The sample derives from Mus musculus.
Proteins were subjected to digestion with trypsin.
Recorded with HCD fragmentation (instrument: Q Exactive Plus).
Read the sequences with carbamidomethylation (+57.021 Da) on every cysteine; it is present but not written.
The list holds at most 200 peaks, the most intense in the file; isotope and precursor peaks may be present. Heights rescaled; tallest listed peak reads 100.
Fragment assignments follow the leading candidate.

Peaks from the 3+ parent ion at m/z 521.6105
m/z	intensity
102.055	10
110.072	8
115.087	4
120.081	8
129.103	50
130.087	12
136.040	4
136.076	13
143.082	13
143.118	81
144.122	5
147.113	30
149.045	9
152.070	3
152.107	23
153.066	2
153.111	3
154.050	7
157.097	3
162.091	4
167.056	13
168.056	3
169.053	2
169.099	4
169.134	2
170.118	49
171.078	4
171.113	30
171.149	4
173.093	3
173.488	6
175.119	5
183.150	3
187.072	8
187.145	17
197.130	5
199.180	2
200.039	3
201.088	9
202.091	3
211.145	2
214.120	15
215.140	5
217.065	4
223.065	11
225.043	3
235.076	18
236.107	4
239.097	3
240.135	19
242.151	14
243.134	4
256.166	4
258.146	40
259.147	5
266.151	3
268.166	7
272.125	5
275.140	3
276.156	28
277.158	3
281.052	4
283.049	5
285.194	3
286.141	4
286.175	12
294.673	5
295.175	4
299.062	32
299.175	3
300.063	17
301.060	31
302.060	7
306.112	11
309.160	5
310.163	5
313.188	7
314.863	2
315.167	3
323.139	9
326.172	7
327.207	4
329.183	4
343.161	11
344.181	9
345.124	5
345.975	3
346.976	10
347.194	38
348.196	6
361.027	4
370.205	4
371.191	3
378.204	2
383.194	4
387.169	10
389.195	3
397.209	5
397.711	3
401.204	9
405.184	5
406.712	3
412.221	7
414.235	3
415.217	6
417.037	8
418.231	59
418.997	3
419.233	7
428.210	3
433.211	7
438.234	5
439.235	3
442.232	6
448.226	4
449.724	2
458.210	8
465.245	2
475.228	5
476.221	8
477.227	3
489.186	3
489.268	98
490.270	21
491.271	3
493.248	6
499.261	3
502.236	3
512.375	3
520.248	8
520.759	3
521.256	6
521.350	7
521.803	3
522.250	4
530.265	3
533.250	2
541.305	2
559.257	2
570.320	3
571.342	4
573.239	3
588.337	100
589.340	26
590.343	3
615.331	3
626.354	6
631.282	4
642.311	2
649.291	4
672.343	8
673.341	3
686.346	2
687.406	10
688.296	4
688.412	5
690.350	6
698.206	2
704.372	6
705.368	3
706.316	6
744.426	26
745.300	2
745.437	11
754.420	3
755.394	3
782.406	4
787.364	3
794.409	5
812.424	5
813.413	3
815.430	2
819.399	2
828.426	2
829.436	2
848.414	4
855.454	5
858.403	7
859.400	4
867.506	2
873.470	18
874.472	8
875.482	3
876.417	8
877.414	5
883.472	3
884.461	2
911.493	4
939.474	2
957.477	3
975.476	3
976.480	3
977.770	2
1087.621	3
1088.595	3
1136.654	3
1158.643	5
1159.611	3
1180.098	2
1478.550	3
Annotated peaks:
m/z 147.113: y1 +K
m/z 276.156: y2 +E
m/z 347.194: y3 +A
m/z 418.231: y4 +A
m/z 489.268: y5 +A
m/z 588.337: y6 +V
m/z 294.673: y6 2+
m/z 687.406: y7 +V
m/z 744.426: y8 +G
m/z 873.470: y9 +E
m/z 1158.643: y11 +AK[+86.0368]
m/z 171.113: b2 +GL
m/z 258.146: b3 +S
m/z 405.184: b4 +M[+15.9949]
m/z 476.221: b5 +A
m/z 690.350: b6 +K[+86.0368]
m/z 819.399: b7 +E
m/z 876.417: b8 +G
m/z 975.476: b9 +V
m/z 129.103: y1-H2O
m/z 130.087: y1-NH3
m/z 329.183: y3-H2O
m/z 401.204: y4-NH3
m/z 855.454: y9-H2O
m/z 240.135: b3-H2O
m/z 387.169: b4-H2O
m/z 412.221: b5-CH4SO
m/z 458.210: b5-H2O
m/z 626.354: b6-CH4SO
m/z 672.343: b6-H2O
m/z 755.394: b7-CH4SO
m/z 858.403: b8-H2O
m/z 957.477: b9-H2O
m/z 143.118: a2
m/z 448.226: a5
m/z 115.087: int. AA-CO
m/z 143.082: int. AA
m/z 157.097: int. GV
m/z 173.093: int. AE-CO
m/z 187.072: int. EG
m/z 201.088: int. AE
m/z 214.120: int. AAA
m/z 217.065: int. SM[+15.9949]-H2O
m/z 235.076: int. SM[+15.9949]
m/z 242.151: int. VAA
m/z 256.166: int. GVV
m/z 272.125: int. AAE
m/z 286.141: int. EGV
m/z 286.175: int. AK[+86.0368]
m/z 306.112: int. SM[+15.9949]A
m/z 313.188: int. VAAA
m/z 326.172: int. K[+86.0368]E-H2O
m/z 327.207: int. GVVA
m/z 343.161: int. AAAE
m/z 344.181: int. K[+86.0368]E
m/z 397.209: int. AK[+86.0368]E-H2O
m/z 415.217: int. AK[+86.0368]E
m/z 433.211: int. M[+15.9949]AK[+86.0368]
m/z 520.248: int. SM[+15.9949]AK[+86.0368]
m/z 102.055: imm(E)
m/z 144.122: a2 M+1
m/z 202.091: int. AE M+1
m/z 259.147: b3 M+1
m/z 277.158: y2 M+1
m/z 295.175: y6 2+ M+1
m/z 348.196: y3 M+1
m/z 419.233: y4 M+1
m/z 477.227: b5 M+1
m/z 490.270: y5 M+1
m/z 491.271: y5 M+2
m/z 589.340: y6 M+1
m/z 590.343: y6 M+2
m/z 673.341: b6-H2O M+1
m/z 688.412: y7 M+1
m/z 859.400: b8-H2O M+1
m/z 874.472: y9 M+1
m/z 875.482: y9 M+2
m/z 877.414: b8 M+1
m/z 976.480: b9 M+1
Proposed sequence: GLSM[+15.9949]AK[+86.0368]EGVVAAAEK 90%
Modified residues: oxidation on M4 and hydroxyisobutyrylation on K6 | Calculated mass: 1561.8022 Da | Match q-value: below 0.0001 | Species: Mus musculus | Neutral mass: 1561.810 Da